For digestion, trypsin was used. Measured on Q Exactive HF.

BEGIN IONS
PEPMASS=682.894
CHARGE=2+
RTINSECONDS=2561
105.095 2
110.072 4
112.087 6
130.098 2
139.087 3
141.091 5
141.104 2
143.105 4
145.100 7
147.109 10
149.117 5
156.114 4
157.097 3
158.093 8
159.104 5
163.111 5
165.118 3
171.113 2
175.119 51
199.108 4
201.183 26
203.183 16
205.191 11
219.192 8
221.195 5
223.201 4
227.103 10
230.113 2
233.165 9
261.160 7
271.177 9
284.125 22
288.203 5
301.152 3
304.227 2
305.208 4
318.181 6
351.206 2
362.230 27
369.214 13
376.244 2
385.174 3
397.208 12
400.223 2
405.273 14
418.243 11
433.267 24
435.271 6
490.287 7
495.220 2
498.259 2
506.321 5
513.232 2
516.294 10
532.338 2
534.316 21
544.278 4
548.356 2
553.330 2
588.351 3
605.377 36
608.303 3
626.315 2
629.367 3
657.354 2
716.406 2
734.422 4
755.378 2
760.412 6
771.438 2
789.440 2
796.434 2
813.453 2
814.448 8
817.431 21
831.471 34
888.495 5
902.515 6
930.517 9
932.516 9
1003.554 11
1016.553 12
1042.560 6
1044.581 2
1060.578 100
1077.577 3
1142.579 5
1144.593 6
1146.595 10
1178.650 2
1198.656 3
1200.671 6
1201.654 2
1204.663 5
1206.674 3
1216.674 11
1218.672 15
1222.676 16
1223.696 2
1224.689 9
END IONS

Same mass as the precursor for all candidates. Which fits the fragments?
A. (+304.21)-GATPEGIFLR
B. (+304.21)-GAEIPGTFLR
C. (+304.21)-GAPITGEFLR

A, i.e. (+304.21)-GATPEGIFLR. The counts of b and y ions that match are 16 for A, 9 for B and 10 for C.

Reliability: near certain
Peak labels:
Imm-R-NH3	112.087
y1-NH3	158.093
y1	175.119
y2-NH3	271.177
int PEG	284.125
y2	288.203
int GIF	318.181
b1	362.230
int PEGI	397.208
a2	405.273
y3-NH3	418.243
b2	433.267
y3	435.271
a3	506.321
b3	534.316
int PEGIF	544.278
y4	548.356
y5-NH3	588.351
y5	605.377
y6-H2O	716.406
y6	734.422
b5	760.412
a6	789.440
y7-H2O	813.453
y7-NH3	814.448
b6	817.431
y7	831.471
b7	930.517
y8	932.516
y9	1003.554
b8	1077.577